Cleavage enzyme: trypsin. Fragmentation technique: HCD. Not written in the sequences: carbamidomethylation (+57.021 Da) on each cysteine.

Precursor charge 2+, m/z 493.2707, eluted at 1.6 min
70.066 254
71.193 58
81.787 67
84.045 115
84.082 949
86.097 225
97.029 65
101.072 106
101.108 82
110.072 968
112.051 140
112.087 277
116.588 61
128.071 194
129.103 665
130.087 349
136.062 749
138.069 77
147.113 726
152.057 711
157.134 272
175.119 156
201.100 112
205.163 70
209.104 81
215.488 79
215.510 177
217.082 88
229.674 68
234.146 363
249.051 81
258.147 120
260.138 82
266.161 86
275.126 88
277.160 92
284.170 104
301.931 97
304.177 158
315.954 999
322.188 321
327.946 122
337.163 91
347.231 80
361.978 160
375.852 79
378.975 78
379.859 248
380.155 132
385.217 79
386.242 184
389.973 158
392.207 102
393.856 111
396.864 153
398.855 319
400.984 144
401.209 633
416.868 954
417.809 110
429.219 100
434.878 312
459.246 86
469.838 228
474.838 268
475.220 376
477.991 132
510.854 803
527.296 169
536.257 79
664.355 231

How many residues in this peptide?
9 amino acid residues.

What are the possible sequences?
AIHHAATHK, probability 0.99

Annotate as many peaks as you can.
84.082 [K-NH3 immonium] | 86.097 [L/I immonium] | 101.108 [K immonium] | 110.072 [H immonium] | 129.103 [y1-H2O] | 130.087 [y1-NH3] | 147.113 [y1] | 157.134 [a2] | 266.161 [y2-H2O] | 284.170 [y2] | 304.177 [b3-H2O] | 322.188 [b3] | 385.217 [y3] | 392.207 [y7-H2O^2] | 401.209 [y7^2] | 459.246 [b4] | 527.296 [y5] | 664.355 [y6]

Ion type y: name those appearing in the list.
y1, y2, y3, y5, y6 and y7.